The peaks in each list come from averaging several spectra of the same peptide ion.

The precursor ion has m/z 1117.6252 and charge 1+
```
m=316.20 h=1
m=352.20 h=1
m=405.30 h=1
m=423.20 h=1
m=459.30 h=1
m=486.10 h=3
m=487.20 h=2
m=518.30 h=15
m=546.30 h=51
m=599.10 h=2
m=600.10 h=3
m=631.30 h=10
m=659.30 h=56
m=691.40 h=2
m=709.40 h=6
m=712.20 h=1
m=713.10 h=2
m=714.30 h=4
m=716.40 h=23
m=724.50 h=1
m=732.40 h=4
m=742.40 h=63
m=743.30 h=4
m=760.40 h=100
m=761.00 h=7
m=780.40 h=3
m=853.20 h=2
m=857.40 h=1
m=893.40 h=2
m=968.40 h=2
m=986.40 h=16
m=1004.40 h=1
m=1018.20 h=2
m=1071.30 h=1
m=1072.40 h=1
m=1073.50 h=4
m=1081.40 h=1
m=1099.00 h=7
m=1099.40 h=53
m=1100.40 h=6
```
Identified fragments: a(5) (518.30); b(5) (546.30); a(6) (631.30); b(6) (659.30); y(6) (709.40); a(7) (732.40); b(7)-H2O (742.40); b(7)-H2O iso1 (743.30); b(7) (760.40); y(7) (780.40); b(9)-H2O (968.40); b(9) (986.40)
Candidates, best first:
1) Q(-17.03)ILAHLTPEL, firm
Modifications: cyclisation to pyroglutamate on Q1
Calculated monoisotopic mass: 1116.6179 Da
Intensity explained: 70%
From protein: High frequency lysogenization protein HflD (hflD, P25746)
Protein's organism: Escherichia coli
Stretches of unproven order: Q1-L3, P8-E9

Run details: Organism of origin: Escherichia coli. The method of fragmentation was CID. Low-resolution MS/MS; allow 0.5 m/z on fragment masses.